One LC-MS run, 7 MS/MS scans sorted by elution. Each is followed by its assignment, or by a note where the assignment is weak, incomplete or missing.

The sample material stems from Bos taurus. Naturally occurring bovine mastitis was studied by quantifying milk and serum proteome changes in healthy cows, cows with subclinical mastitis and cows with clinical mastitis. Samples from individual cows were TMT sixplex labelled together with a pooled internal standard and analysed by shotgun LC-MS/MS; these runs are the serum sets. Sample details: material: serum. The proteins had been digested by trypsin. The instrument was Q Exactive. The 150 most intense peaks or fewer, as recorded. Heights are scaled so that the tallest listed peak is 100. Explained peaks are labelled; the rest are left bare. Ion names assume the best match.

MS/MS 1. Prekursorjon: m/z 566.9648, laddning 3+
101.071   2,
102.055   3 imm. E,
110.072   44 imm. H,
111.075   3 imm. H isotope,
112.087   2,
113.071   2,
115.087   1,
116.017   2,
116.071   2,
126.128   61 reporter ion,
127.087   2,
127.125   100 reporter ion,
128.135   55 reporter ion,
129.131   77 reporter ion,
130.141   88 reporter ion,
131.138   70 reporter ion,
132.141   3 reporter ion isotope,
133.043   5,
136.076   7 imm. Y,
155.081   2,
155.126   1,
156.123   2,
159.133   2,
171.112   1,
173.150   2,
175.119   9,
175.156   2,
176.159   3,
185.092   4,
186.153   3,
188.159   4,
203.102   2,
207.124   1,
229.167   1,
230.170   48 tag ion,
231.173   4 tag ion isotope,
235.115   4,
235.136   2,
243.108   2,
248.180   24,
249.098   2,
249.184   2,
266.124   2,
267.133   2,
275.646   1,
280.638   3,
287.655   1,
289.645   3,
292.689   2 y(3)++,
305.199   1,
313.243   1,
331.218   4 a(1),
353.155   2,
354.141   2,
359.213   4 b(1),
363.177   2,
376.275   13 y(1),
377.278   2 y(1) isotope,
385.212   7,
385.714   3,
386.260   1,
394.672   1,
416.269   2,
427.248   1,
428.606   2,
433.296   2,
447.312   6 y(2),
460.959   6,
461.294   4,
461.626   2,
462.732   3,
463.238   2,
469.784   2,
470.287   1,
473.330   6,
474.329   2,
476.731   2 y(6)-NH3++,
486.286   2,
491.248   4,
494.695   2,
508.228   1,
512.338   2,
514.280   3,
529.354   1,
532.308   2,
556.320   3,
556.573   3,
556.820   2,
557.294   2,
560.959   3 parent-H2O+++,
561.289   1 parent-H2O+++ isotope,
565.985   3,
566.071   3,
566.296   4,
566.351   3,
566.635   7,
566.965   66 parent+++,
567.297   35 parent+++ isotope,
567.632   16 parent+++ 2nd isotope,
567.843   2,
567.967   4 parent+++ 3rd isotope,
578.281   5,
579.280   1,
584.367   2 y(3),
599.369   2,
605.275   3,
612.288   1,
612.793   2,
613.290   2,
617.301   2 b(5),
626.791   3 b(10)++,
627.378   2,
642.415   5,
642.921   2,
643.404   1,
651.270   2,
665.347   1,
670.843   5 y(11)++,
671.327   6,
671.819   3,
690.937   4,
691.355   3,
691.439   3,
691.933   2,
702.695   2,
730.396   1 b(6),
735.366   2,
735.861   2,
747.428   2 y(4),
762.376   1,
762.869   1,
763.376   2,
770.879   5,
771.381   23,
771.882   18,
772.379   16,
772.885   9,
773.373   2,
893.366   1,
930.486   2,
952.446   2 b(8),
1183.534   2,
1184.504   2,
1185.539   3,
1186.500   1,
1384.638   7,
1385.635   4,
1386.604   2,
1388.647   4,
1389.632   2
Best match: [TMT6plex]-EGGGSLAEYHAK[TMT6plex] plus a sodium ion in place of a proton (+21.982 Da), site not determined 35%; or anything else 65%

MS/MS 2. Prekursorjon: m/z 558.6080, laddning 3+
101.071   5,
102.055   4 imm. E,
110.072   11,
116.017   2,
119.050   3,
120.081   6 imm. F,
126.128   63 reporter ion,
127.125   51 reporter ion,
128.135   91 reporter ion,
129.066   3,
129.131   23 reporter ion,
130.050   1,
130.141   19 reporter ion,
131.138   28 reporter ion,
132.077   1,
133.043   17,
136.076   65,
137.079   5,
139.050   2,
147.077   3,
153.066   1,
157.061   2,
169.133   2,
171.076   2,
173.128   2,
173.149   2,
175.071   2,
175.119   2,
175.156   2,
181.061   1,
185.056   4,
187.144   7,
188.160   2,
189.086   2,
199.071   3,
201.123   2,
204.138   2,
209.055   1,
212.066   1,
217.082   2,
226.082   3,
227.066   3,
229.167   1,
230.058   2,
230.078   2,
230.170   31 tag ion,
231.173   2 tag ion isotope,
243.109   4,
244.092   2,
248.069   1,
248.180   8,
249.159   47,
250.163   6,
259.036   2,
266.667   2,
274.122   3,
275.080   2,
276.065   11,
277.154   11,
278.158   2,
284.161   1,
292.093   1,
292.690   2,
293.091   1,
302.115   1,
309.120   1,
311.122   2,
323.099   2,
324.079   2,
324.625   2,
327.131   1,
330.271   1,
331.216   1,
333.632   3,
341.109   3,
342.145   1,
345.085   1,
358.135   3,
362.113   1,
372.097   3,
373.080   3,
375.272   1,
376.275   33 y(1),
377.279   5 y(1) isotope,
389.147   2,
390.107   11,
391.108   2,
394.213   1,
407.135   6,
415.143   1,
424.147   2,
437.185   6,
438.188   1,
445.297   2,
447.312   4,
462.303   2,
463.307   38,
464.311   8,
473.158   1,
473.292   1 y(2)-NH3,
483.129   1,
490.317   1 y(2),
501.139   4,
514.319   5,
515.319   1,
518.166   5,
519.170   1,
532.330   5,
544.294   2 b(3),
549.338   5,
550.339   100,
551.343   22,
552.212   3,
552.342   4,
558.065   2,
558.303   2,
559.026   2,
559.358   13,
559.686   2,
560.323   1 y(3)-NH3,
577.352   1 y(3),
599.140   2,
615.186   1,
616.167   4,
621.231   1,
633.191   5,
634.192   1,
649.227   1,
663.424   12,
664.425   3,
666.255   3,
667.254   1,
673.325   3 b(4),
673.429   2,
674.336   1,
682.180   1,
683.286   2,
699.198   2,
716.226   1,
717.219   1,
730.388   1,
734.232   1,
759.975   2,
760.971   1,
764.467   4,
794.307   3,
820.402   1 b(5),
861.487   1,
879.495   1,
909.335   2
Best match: [TMT6plex]-ANEEFM[Oxidation]ESNK[TMT6plex] selected as M+1 25%; or anything else 75%

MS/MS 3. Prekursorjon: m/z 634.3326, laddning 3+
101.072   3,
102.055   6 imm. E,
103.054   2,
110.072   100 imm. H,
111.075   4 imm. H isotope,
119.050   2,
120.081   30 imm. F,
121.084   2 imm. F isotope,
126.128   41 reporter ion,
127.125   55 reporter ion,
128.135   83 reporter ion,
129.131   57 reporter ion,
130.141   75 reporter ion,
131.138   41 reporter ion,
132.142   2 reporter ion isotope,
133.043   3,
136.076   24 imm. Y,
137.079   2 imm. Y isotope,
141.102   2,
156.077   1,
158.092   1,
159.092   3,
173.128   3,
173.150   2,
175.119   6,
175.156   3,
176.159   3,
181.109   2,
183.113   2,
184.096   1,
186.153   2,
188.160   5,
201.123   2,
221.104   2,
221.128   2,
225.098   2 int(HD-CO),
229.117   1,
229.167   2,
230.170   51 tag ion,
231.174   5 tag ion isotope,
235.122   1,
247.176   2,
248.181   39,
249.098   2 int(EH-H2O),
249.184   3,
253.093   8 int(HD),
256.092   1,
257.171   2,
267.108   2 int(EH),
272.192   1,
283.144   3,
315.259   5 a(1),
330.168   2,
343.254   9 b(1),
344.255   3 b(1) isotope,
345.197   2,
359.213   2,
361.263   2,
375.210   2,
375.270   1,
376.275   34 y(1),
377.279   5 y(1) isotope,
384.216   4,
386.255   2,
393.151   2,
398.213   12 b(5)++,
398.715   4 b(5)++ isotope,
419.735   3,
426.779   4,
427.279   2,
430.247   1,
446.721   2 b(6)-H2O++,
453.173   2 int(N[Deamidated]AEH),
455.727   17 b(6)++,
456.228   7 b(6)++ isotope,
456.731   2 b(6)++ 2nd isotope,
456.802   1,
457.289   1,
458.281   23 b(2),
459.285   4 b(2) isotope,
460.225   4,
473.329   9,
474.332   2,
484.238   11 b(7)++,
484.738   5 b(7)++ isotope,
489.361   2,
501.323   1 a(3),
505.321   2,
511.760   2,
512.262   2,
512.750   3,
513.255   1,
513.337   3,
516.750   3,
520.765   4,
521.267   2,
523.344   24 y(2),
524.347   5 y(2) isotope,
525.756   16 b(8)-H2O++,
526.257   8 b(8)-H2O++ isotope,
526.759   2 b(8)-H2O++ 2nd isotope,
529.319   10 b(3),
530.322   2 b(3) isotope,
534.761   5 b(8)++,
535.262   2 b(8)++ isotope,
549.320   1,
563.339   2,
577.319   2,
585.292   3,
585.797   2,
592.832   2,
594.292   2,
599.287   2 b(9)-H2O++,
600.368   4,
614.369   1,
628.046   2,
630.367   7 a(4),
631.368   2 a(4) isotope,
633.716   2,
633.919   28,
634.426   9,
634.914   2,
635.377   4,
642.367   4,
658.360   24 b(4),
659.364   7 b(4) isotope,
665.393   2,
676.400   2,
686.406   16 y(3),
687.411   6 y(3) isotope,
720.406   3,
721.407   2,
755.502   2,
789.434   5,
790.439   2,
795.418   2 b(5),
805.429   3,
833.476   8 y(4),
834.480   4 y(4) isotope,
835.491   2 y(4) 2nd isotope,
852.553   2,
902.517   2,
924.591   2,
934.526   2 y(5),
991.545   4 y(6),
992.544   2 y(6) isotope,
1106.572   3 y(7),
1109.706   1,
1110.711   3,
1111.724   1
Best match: [TMT6plex]-LN[Deamidated]AEHDGTFYFK[TMT6plex] 99%
Error: -0.7 ppm
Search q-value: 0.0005

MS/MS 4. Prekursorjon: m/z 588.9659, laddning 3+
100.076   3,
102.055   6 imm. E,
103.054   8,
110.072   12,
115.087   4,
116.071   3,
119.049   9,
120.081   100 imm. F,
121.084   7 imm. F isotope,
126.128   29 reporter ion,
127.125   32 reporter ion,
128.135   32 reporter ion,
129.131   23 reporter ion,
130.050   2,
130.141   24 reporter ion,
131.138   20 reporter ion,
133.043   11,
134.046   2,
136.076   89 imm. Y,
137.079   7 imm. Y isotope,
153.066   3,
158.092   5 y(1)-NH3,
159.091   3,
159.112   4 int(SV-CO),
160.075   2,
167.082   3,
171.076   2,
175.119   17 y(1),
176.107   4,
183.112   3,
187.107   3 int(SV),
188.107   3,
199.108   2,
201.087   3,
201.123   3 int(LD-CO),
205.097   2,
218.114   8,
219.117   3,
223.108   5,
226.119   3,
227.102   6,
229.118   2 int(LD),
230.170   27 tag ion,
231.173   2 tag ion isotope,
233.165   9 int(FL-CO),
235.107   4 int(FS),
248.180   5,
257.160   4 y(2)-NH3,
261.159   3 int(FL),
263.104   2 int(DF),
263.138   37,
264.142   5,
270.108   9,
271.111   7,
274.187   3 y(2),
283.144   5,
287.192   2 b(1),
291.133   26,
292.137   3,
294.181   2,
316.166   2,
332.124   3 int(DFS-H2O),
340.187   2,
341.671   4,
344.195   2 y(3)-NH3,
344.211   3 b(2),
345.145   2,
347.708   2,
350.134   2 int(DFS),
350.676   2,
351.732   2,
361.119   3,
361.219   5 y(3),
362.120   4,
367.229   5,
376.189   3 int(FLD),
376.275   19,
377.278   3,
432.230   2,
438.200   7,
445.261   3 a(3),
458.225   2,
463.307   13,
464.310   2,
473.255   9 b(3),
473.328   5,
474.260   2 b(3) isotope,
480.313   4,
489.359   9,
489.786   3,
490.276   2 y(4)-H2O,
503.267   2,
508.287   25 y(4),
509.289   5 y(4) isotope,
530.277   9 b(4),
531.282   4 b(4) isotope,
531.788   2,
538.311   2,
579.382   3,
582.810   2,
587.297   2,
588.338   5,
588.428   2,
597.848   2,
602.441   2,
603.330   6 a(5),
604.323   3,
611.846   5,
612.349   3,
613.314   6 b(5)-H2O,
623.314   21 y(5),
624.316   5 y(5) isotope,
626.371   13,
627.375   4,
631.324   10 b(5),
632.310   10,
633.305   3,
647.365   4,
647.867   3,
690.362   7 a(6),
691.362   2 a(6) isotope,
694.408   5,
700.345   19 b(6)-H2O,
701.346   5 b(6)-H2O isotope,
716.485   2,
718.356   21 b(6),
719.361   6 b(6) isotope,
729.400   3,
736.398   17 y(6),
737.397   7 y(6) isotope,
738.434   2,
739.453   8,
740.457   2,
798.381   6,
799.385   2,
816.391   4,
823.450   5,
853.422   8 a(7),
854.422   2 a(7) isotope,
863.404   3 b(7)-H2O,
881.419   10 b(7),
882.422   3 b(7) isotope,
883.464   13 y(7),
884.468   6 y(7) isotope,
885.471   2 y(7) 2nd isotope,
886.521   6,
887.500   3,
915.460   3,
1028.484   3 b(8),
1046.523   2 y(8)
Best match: [TMT6plex]-GGEGTSYFLDFSVR selected as M+1 99%
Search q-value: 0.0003

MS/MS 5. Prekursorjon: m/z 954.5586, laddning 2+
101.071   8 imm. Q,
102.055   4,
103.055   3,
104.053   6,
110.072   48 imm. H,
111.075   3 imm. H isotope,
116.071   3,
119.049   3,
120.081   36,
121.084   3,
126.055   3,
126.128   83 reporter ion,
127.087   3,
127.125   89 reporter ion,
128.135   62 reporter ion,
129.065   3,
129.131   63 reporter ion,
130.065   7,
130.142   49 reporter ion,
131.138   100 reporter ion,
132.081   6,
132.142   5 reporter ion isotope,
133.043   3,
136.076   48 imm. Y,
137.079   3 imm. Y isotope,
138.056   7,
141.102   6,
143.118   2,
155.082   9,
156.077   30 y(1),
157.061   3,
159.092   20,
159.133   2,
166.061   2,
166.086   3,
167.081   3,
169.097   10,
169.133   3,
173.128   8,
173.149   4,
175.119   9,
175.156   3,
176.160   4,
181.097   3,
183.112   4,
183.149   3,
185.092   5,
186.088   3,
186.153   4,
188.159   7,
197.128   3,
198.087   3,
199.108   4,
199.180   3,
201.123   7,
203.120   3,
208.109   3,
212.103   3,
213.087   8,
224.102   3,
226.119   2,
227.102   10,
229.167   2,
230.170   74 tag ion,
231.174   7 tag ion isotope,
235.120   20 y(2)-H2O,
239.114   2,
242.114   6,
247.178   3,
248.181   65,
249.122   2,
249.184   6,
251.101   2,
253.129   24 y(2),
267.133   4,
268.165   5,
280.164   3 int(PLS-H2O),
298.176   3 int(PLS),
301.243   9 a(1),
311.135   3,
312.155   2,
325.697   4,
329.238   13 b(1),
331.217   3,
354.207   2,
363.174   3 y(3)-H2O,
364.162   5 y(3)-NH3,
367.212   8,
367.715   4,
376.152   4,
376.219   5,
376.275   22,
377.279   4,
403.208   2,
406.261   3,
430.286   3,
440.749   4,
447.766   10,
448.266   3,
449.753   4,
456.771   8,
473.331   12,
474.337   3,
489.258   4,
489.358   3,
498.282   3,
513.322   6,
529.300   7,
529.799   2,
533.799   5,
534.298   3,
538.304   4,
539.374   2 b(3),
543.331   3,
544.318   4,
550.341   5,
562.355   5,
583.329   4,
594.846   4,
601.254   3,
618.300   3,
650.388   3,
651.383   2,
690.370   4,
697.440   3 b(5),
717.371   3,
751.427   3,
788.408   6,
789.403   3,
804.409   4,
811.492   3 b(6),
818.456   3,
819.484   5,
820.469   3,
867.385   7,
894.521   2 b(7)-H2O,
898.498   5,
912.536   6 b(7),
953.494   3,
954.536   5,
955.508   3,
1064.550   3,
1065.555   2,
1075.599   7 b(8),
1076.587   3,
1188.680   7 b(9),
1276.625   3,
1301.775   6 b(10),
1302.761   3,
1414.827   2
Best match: [TMT6plex]-VPLSANTYLLLIQPH 99%
Error: -3.0 ppm
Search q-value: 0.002

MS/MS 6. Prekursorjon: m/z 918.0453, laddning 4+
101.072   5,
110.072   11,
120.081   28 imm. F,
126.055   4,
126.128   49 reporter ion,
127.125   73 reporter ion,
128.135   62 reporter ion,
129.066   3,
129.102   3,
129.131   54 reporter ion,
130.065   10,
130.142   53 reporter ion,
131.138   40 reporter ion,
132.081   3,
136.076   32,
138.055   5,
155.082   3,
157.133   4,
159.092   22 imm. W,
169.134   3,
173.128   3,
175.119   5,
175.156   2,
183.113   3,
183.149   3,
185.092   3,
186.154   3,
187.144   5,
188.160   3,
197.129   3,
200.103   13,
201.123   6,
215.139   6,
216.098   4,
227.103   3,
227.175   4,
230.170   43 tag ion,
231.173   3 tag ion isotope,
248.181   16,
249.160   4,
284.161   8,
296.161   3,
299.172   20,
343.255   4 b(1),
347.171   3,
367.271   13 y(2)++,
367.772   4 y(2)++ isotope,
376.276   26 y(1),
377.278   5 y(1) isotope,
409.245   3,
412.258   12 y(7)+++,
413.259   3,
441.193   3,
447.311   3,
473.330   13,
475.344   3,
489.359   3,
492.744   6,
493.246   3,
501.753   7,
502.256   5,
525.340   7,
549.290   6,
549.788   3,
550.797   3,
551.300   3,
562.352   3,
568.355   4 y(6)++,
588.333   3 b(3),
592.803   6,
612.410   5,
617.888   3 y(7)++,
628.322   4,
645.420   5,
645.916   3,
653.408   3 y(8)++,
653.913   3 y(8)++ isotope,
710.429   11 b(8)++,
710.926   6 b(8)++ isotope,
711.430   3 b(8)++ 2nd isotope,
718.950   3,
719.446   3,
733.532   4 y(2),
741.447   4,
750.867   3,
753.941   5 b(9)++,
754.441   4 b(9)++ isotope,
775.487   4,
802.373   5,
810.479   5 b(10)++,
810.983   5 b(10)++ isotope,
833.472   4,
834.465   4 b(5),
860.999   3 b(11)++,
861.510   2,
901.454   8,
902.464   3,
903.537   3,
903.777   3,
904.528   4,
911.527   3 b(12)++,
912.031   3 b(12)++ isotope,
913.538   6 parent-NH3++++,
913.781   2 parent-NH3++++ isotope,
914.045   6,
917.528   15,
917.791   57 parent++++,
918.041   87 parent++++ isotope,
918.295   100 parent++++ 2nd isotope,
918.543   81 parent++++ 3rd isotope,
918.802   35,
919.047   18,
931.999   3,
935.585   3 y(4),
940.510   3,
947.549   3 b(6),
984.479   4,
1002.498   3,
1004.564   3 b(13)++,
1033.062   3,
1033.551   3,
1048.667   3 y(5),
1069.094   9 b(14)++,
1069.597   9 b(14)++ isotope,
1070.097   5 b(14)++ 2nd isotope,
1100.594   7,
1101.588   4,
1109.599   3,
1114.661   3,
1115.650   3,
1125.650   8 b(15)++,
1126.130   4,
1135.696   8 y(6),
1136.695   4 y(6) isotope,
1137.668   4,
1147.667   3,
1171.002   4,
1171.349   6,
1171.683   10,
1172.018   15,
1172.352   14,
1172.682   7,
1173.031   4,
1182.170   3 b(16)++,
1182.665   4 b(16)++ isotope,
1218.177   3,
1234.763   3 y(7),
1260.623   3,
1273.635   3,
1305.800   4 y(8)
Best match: [TMT6plex]-LMNVFLK[TMT6plex]DSITTWEILAVSLSDK[TMT6plex]K[TMT6plex] selected as M+1 99%
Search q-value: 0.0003

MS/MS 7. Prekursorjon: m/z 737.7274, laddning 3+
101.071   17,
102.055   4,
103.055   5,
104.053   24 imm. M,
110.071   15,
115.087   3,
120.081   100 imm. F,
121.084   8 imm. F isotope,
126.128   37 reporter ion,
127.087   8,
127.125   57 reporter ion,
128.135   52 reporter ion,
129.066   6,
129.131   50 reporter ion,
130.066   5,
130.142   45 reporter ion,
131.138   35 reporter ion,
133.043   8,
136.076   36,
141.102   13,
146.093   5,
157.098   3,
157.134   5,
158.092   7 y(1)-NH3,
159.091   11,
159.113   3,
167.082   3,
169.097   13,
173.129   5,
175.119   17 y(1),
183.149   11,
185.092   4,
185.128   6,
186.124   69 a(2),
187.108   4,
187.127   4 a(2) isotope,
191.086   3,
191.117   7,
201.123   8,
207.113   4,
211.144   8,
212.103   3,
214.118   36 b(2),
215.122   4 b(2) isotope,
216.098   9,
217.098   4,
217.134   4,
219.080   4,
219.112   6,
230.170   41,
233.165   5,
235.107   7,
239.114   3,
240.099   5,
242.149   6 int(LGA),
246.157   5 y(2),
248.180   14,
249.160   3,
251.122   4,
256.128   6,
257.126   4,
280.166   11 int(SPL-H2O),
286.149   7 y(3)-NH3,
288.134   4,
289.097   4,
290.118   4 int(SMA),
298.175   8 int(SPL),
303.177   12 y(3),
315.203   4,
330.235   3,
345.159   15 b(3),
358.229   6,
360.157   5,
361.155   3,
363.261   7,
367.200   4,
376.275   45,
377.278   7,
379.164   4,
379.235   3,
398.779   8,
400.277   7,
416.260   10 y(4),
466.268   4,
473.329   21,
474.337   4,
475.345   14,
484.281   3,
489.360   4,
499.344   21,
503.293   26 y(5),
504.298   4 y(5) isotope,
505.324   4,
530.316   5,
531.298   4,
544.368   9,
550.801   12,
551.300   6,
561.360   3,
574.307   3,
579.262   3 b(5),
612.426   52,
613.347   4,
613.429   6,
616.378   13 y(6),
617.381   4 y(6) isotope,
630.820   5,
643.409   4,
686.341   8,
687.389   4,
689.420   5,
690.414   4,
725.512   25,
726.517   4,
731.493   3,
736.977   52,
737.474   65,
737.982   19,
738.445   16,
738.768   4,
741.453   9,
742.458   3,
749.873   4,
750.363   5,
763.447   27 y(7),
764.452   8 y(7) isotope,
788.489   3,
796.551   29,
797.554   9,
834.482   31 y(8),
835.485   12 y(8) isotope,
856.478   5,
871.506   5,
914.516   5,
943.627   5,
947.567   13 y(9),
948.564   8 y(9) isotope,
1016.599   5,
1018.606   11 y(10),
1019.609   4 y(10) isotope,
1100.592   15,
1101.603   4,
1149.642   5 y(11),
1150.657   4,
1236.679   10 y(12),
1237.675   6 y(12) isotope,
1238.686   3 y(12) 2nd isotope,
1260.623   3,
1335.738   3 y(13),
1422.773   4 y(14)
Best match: NVMFSPLSVSMALAFLSLGAR 99%
Error: +0.5 ppm
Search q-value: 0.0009